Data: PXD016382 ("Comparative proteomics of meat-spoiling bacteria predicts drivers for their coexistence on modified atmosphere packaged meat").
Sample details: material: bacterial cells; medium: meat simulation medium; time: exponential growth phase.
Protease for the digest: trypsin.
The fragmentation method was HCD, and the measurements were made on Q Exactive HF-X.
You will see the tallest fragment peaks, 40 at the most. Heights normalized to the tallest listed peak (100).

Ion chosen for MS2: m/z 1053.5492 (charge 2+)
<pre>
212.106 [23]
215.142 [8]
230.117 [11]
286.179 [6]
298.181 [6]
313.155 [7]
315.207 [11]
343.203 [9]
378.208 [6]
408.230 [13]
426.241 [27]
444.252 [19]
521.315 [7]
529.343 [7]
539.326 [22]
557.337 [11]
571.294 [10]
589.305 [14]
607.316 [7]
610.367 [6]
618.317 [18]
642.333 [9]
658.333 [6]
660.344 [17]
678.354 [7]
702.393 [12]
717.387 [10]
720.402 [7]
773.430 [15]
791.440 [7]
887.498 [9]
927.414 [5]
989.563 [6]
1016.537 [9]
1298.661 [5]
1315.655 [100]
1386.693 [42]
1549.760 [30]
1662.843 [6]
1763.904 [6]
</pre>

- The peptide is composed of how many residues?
  20 amino acid residues.

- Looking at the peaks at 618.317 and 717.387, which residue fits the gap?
  The difference is 99.070, which corresponds to valine (V), residue mass 99.068.

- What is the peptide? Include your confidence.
  1) GTAITLYAPSDEGLVNDIEK - 99%

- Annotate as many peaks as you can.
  [(212.106, "b3-H2O+"), (215.142, "internal IT"), (230.117, "b3+"), (286.179, "internal TAI"), (315.207, "a4+"), (343.203, "b4+"), (378.208, "internal TLY"), (426.241, "b5-H2O+"), (444.252, "b5+"), (529.343, "a6+"), (539.326, "b6-H2O+"), (557.337, "b6+"), (618.317, "y5+"), (658.333, "y12++"), (702.393, "b7-H2O+"), (717.387, "y6+"), (720.402, "b7+"), (773.430, "b8-H2O+"), (791.440, "b8+"), (887.498, "y8+"), (1016.537, "y9+"), (1315.655, "y12+"), (1386.693, "y13+"), (1549.760, "y14+"), (1662.843, "y15+"), (1763.904, "y16+")]

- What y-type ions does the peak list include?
  y5, y6, y8, y9, y12, y13, y14, y15 and y16.

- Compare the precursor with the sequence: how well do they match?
  Using the theoretical m/z of 1053.5337, one obtains an error of +14.7 ppm.